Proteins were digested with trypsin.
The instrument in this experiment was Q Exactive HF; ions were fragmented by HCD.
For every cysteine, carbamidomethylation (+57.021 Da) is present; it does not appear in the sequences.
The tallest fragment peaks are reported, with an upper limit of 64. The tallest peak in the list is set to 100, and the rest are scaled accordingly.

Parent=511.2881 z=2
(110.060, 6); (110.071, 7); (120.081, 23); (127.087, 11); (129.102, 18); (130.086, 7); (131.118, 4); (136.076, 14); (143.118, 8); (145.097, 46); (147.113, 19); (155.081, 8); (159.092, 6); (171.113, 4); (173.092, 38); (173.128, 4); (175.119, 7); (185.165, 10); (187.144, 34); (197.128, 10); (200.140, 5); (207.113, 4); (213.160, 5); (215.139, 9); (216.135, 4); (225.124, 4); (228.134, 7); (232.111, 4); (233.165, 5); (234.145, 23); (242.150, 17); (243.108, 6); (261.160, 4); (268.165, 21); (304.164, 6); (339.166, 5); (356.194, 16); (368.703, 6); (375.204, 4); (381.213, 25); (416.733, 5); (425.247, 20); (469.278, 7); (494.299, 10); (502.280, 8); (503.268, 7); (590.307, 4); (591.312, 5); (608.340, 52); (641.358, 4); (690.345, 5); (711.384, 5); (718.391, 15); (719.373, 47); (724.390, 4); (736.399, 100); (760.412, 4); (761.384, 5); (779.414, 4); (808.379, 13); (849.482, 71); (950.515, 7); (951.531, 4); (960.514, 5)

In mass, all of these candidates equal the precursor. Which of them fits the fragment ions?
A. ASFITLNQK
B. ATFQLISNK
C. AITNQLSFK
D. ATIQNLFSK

D

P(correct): 99%
Fragment annotation: 736.40 is y_6; 849.48 is y_7; 608.34 is y_5; 719.37 is y_6-NH3; 145.10 is a_2; 173.09 is b_2; 187.14 is int(TI-CO); 381.21 is y_3; 234.15 is y_2; 120.08 is F immonium; 268.17 is b_3-H2O; 425.25 is y_7++; 147.11 is y_1; 129.10 is y_1-H2O; 242.15 is int(IQ); 356.19 is int(IQN); 718.39 is y_6-H2O; 494.30 is y_4; 197.13 is int(TI-H2O); 215.14 is int(TI); 502.28 is prec-H2O++; 155.08 is b_2-H2O; 130.09 is y_1-NH3; 228.13 is int(NL); 469.28 is int(IQNL); 243.11 is int(QN); 368.70 is y_6++; 233.17 is int(LF-CO); 416.73 is y_7-NH3++; 591.31 is y_5-NH3; 200.14 is int(NL-CO); 216.14 is y_2-H2O; 641.36 is b_6; 261.16 is int(LF); 375.20 is int(NLF)